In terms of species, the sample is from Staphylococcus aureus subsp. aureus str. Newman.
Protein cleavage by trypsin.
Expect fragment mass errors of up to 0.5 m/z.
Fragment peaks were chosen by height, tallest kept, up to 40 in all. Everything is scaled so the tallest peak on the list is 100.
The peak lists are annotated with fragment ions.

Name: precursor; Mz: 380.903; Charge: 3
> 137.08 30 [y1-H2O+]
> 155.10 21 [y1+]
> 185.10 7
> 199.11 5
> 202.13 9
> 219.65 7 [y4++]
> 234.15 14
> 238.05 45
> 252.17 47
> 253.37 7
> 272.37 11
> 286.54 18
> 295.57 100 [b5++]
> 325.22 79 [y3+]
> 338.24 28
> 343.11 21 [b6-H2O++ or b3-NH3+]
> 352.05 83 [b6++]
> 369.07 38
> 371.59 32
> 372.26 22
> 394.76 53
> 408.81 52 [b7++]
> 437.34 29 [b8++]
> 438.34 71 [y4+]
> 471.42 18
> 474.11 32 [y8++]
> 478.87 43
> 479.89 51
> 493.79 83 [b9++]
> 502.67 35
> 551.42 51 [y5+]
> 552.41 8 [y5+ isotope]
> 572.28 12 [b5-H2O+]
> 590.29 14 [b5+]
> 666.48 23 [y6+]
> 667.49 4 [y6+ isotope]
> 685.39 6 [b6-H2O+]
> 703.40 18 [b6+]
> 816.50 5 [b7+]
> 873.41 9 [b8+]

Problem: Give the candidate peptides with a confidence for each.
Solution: GK[+8.0142]R[+10.0083]DDLLGLK[+8.0142]
Confidence in the match: 99%
Alternative assignments: none found

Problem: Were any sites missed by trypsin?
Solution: No missed cleavages.

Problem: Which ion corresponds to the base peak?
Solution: Peak m/z 295.57 -> b5++: the first 5 residues (GKRDD), charge 2+.